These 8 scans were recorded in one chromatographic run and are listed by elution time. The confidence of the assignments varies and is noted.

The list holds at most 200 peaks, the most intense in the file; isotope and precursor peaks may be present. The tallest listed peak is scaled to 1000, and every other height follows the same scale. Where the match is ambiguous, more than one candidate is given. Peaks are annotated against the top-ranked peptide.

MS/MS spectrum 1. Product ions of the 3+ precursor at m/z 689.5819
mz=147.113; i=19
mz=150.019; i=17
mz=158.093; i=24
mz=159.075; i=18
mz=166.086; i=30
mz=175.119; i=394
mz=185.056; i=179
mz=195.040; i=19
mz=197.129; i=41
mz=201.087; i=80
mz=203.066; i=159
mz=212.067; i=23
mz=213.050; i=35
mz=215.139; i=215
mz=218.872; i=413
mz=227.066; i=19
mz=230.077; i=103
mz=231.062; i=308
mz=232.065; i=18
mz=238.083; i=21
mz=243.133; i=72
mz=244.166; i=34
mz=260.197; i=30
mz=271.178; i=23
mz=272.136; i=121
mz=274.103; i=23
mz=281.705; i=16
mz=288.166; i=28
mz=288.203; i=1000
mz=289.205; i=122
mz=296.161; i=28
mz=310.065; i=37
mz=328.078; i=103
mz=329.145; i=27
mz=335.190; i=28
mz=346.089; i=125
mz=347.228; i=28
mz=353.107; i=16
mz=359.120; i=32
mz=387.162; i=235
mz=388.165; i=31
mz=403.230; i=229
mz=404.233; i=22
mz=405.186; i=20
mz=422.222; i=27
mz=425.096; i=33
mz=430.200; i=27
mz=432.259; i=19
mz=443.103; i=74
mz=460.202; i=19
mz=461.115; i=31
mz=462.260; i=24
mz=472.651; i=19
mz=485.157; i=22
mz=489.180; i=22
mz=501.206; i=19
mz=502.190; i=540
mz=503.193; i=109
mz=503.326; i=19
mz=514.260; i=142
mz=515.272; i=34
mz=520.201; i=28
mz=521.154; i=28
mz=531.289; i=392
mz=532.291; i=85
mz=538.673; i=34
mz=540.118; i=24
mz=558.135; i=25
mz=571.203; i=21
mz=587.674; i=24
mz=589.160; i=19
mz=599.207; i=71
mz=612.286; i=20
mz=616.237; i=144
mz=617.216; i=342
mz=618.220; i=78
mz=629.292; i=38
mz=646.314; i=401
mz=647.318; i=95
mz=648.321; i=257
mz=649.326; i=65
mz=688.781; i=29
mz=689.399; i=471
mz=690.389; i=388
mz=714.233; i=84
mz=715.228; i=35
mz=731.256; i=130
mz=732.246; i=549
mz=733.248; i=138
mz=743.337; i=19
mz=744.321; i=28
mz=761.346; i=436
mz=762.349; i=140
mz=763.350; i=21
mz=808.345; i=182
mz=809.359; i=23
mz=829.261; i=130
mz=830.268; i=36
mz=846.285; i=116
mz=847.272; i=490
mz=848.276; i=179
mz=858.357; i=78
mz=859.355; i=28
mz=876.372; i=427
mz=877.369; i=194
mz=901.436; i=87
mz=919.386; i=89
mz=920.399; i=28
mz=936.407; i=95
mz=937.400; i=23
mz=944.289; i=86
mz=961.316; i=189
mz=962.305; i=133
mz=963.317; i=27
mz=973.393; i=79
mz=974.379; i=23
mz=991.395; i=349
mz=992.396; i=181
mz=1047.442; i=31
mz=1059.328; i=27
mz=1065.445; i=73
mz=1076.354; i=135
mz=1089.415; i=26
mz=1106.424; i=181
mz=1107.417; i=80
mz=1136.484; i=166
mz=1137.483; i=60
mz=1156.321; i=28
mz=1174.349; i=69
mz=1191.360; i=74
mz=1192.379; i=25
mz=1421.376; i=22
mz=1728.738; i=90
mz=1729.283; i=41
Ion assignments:
158.09	y1-NH3
175.12	y1
203.07	internal DD-CO
230.08	internal DN
231.06	internal DD
232.07	internal DD M+1
271.18	y2-NH3
272.14	b2
288.20	y2
289.21	y2 M+1
346.09	internal DDD
359.12	internal DDQ
387.16	b3
388.17	b3 M+1
403.23	y3
404.23	y3 M+1
461.12	internal DDDN[+0.9840]
472.65	b8-NH3++
502.19	b4
503.19	b4 M+1
514.26	y4-NH3
531.29	y4
532.29	y4 M+1
538.67	b9++
587.67	b10-NH3++
599.21	b5-H2O
617.22	b5
618.22	b5 M+1
629.29	y5-NH3
646.31	y5
647.32	y5 M+1
714.23	b6-H2O
732.25	b6
733.25	b6 M+1
743.34	y6-H2O
744.32	y6-NH3
761.35	y6
762.35	y6 M+1
763.35	y6 M+2
829.26	b7-H2O
830.27	b7-H2O M+1
847.27	b7
848.28	b7 M+1
858.36	y7-H2O
859.36	y7-H2O M+1
876.37	y7
877.37	y7 M+1
944.29	b8-NH3
961.32	b8
973.39	y8-H2O
974.38	y8-NH3
991.40	y8
992.40	y8 M+1
1106.42	y9
1174.35	b10-NH3
1191.36	b10
First choice: RDDDN[+0.9840]DDNDDDDDQDIR
Est. probability: 80%
Other contenders: RDDDNDDN[+0.9840]DDDDDQDIR (prob. 15%)
Species: Drosophila melanogaster
Observed mass: 2065.724 Da

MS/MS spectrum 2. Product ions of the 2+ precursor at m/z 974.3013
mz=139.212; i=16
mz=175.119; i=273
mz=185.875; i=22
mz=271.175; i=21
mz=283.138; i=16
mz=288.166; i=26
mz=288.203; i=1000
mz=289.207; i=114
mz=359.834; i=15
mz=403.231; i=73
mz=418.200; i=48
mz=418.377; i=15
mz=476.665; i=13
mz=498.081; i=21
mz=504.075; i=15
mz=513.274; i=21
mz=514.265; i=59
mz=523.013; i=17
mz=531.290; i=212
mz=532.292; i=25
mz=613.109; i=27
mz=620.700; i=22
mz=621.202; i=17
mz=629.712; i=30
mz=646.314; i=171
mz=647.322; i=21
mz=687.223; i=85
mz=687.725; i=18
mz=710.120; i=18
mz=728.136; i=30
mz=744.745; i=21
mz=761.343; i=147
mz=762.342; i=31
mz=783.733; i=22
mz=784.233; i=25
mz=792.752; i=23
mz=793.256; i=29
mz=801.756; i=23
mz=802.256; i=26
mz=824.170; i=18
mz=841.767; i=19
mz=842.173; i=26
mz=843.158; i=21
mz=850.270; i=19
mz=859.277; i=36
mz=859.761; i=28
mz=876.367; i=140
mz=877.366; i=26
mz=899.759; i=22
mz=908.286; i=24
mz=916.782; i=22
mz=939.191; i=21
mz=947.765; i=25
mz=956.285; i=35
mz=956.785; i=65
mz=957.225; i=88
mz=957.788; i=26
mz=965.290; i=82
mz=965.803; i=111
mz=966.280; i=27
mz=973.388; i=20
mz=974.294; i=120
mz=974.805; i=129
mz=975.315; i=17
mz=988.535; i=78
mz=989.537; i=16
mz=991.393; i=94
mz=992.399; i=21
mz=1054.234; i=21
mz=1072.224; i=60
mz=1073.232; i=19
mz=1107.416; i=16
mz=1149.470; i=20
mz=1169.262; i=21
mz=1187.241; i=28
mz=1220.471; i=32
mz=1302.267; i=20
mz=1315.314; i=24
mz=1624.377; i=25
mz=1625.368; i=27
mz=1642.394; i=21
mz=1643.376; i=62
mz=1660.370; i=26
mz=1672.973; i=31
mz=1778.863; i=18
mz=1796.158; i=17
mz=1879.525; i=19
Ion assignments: none
First choice: no peptide assigned
Observed mass: 1946.588 Da

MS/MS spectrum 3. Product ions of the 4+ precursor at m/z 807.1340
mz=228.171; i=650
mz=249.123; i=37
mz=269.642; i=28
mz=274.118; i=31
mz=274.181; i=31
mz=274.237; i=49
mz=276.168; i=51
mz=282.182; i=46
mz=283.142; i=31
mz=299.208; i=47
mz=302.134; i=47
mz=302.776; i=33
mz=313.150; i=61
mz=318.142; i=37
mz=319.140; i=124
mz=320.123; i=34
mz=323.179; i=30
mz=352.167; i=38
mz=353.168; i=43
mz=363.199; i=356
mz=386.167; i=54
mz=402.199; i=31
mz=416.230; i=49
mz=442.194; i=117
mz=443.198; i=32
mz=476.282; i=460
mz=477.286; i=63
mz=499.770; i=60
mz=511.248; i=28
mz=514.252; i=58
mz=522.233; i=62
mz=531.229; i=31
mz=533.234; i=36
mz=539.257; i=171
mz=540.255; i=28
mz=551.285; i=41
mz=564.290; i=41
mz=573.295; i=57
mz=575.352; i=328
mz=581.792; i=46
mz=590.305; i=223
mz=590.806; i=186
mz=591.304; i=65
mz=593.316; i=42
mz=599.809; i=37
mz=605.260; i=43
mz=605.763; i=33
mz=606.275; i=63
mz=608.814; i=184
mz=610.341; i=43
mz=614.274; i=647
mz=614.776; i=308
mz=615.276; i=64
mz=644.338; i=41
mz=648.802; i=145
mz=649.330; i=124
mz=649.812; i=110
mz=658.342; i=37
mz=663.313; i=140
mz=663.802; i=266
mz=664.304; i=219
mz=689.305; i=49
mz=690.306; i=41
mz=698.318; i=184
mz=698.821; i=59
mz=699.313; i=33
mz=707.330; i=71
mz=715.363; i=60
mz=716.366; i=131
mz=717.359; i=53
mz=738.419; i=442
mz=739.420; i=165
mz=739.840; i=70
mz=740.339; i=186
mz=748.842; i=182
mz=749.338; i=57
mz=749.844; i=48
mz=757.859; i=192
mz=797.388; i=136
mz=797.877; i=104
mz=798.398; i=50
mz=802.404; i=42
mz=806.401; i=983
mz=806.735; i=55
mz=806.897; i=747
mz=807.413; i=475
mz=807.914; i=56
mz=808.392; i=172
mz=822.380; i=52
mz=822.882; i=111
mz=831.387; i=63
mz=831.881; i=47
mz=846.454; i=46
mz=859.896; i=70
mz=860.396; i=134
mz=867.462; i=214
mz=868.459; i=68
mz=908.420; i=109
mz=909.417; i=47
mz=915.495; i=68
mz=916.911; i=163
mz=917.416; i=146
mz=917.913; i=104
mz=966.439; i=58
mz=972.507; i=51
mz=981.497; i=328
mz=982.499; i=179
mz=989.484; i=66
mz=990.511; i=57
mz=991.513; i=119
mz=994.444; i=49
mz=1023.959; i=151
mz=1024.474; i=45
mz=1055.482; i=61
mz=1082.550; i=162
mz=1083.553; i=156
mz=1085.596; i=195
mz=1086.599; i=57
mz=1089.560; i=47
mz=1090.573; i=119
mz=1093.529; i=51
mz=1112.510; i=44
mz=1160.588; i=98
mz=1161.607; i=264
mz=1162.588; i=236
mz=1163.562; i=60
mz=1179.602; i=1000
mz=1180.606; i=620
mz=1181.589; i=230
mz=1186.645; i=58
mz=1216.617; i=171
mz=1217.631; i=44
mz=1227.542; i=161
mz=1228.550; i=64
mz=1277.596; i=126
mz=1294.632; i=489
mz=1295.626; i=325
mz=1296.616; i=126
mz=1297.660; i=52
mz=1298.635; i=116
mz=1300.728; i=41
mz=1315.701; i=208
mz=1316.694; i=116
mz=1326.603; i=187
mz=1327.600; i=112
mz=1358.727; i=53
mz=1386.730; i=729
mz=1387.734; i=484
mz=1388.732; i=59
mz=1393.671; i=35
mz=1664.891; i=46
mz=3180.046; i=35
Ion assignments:
249.12	internal TF
276.17	y2
302.13	internal DVS
313.15	internal PTN
319.14	internal NFG
320.12	internal FGD
363.20	y3
386.17	internal GNVD
402.20	b3
442.19	internal PTNE
443.20	internal PTNE M+1
476.28	y4
477.29	y4 M+1
522.23	b4-NH3
539.26	b4
540.26	b4 M+1
575.35	y5
581.79	y10-NH3++
590.31	y10++
590.81	y10++ M+1
591.30	y10++ M+2
605.26	b11-H2O++
605.76	b11-H2O++ M+1
614.27	b11++
614.78	b11++ M+1
615.28	b11++ M+2
663.80	b12++
664.30	b12++ M+1
698.32	b13-H2O++
698.82	b13-H2O++ M+1
707.33	b13++
738.42	y6
739.42	y6 M+1
748.84	b14-H2O++
749.34	b14-H2O++ M+1
749.84	b14-H2O++ M+2
757.86	b14++
822.38	b15-H2O++
822.88	b15-NH3++
831.39	b15++
859.90	b16++
860.40	b16++ M+1
867.46	y7
868.46	y7 M+1
908.42	b8
909.42	b8 M+1
916.91	b17++
917.42	b17++ M+1
917.91	b17++ M+2
966.44	b18++
981.50	y8
982.50	y8 M+1
1023.96	b19++
1055.48	b9
1082.55	y9
1083.55	y9 M+1
1112.51	b10
1161.61	y10-H2O
1162.59	y10-NH3
1179.60	y10
1180.61	y10 M+1
1227.54	b11
1228.55	b11 M+1
1277.60	y11-NH3
1294.63	y11
1295.63	y11 M+1
1326.60	b12
1327.60	b12 M+1
1393.67	y12
First choice: TDK[+57.0215]HPASNFGDVSTFGNVDPTNEYVISTR
Est. probability: 50%
Other contenders: TDKH[+57.0215]PASNFGDVSTFGNVDPTNEYVISTR (prob. 20%)
Observed mass: 3224.507 Da

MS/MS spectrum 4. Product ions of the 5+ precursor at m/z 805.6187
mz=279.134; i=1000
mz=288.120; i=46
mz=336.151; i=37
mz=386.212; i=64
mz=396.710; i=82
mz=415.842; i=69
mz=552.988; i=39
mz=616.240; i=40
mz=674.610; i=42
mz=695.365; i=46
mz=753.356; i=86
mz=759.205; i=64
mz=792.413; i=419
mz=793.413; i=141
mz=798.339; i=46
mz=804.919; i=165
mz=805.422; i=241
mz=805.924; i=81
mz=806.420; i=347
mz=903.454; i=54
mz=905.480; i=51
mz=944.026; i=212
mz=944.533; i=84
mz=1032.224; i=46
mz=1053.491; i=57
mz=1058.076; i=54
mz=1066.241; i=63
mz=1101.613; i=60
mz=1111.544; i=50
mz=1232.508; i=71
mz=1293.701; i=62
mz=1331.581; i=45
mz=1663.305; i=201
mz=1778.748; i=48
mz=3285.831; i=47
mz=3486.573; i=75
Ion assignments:
336.15	b3
386.21	y3
396.71	y7++
695.37	y6
792.41	y7
793.41	y7 M+1
805.42	p^5
905.48	y8
944.03	y16++
944.53	y16++ M+1
1032.22	y27+++
1293.70	y11
First choice: AYTSYELTC[+57.0215]LQHLELSGGLPLVHFQFLLPTAHPNR picked at isotope +1
Est. probability: 55%
Other contenders: none
Observed mass: 4023.057 Da (M+1 peak)

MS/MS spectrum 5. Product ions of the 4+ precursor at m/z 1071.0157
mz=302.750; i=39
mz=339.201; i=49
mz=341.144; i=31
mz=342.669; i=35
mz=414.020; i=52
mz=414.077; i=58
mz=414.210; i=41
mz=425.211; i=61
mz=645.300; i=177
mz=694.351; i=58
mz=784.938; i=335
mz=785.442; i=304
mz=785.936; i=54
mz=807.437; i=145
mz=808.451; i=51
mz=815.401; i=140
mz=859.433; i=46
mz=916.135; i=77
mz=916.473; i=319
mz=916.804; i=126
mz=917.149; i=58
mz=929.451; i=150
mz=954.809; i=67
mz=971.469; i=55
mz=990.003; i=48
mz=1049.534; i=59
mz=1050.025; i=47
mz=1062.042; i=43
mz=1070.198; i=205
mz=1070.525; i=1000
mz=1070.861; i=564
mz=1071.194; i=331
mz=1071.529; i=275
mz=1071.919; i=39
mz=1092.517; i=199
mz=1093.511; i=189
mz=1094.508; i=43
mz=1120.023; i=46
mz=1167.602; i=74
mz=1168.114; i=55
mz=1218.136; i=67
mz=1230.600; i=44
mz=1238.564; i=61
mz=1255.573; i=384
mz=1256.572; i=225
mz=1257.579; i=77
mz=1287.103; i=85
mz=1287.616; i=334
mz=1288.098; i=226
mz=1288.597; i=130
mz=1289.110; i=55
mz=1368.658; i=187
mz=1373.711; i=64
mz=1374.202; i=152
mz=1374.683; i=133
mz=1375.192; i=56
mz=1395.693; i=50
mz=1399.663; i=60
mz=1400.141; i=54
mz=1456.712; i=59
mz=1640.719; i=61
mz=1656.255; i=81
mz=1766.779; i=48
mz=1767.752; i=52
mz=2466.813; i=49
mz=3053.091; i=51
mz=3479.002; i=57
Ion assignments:
339.20	internal IPQ
341.14	internal DPQ
425.21	y3
645.30	y5
694.35	b7
807.44	b8
815.40	y7
929.45	y8
1092.52	y9
1093.51	y9 M+1
1094.51	y9 M+2
1238.56	y10-NH3
1255.57	y10
1256.57	y10 M+1
1257.58	y10 M+2
1287.10	b22++
1287.62	b22++ M+1
1368.66	y11
1399.66	b24++
First choice: LSHGLGEIPQFSWFHQIEMGYDPQLIYYNGIGYSYR picked at isotope +2
Est. probability: 55%
Other contenders: LSHGLGEIPQFSWFHQ[+0.9840]IEMGYDPQLIYYNGIGYSYR picked at isotope +1 (prob. 15%); LSHGLGEIPQ[+0.9840]FSWFHQIEMGYDPQLIYYNGIGYSYR picked at isotope +1 (prob. 15%); LSHGLGEIPQFSWFHQIEMGYDPQ[+0.9840]LIYYNGIGYSYR picked at isotope +1 (prob. 5%)
Species: Drosophila melanogaster
Observed mass: 4280.034 Da (M+2 peak)

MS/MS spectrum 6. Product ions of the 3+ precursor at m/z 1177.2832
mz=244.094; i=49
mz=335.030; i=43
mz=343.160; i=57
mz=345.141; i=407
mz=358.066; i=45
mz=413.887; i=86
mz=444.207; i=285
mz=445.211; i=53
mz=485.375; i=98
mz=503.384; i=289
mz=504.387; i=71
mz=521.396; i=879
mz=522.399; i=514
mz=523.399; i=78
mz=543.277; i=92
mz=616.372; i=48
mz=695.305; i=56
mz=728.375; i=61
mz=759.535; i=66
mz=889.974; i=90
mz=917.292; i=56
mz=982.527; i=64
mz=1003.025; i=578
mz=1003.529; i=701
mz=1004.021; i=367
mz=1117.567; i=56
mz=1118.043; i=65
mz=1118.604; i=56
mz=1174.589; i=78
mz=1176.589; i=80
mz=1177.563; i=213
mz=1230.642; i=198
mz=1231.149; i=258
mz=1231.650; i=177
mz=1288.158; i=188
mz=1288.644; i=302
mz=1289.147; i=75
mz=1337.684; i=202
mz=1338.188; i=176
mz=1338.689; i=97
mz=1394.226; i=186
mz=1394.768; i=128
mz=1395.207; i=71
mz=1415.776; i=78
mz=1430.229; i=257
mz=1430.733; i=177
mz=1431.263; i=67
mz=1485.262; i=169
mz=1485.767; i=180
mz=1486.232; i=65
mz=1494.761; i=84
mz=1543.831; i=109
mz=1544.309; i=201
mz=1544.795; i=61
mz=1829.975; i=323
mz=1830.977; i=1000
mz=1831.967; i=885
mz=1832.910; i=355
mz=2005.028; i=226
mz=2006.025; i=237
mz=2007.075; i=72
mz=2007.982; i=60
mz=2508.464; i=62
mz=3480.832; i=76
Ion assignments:
343.16	internal DQV
345.14	b3
444.21	b4
445.21	b4 M+1
543.28	b5
889.97	y15++
1003.03	y17++
1003.53	y17++ M+1
1117.57	y19++
1230.64	y21++
1231.15	y21++ M+1
1231.65	y21++ M+2
1288.16	y22++
1337.68	y23++
1338.19	y23++ M+1
1338.69	y23++ M+2
1394.23	y24++
1415.78	y12
1485.26	y26-NH3++
1485.77	y26-NH3++ M+1
2005.03	y17
2006.03	y17 M+1
First choice: TDQVVQALVDLINDPEPEHPLRAELAEEFLK picked at isotope +1
Est. probability: 90%
Other contenders: none
Bond coverage: 11 of 30
Species: Drosophila melanogaster
Observed mass: 3528.828 Da (M+1 peak)

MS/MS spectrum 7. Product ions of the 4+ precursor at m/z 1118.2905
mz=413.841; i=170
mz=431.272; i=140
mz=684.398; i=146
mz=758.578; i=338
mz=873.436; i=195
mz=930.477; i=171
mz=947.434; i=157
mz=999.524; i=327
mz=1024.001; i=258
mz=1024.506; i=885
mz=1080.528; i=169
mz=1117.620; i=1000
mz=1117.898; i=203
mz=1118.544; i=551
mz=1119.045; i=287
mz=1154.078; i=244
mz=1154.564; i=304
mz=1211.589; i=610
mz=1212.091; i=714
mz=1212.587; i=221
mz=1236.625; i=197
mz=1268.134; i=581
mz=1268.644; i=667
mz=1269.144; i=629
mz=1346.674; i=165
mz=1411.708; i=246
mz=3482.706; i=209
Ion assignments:
431.27	y4
873.44	y15++
1024.00	b18++
1024.51	b18++ M+1
1080.53	y19++
1154.08	y20++
1211.59	b21++
1212.09	b21++ M+1
1212.59	b21++ M+2
1268.13	y22++
1268.64	y22++ M+1
1269.14	y22++ M+2
First choice: EKEPIIYDGDLMDEEGVLDFLTSLEAM[+15.9949]DLPDRIEEVNAK picked at isotope +2
Est. probability: 60%
Other contenders: none
Observed mass: 4469.133 Da (M+2 peak)

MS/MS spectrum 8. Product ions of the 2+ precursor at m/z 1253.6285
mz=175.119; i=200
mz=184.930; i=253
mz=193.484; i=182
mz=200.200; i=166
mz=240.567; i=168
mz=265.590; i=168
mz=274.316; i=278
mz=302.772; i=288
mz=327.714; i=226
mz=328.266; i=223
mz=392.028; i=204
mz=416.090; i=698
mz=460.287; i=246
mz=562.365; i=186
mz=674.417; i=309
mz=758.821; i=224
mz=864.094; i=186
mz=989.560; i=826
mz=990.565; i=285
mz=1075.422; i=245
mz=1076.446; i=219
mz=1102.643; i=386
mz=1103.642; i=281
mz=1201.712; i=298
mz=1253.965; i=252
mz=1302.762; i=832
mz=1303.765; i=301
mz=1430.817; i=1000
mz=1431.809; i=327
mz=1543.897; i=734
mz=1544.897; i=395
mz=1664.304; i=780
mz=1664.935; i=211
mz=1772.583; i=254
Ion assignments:
175.12	y1
460.29	y4
674.42	y6
989.56	y9
990.57	y9 M+1
1102.64	y10
1103.64	y10 M+1
1201.71	y11
1302.76	y12
1303.77	y12 M+1
1430.82	y13
1431.81	y13 M+1
1543.90	y14
1544.90	y14 M+1
First choice: AM[+15.9949]DQDEQQLQTVISDILTTALR picked at isotope +1
Est. probability: 90%
Other contenders: none
Bond coverage: 9 of 21
Observed mass: 2505.242 Da (M+1 peak)

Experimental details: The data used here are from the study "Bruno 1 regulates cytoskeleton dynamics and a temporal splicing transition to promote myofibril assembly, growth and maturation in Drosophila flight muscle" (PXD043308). Sampled organism(s): Drosophila melanogaster. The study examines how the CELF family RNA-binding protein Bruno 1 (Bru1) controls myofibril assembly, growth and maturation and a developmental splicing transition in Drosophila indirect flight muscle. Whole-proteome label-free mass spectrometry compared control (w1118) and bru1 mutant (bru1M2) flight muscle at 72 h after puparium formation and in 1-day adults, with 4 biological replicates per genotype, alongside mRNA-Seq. Dissected flight muscle (30 flies per sample) processed with iST kit (trypsin); peptides separated on 25 cm C18 nanoLC column, 100 min gradient; Q Exactive HF, data-dependent top-10 acquisition, label-free. Conditions of this sample: material: flight muscle. Proteins were subjected to digestion with trypsin. Tandem mass spectra were obtained on Q Exactive HF by means of HCD fragmentation.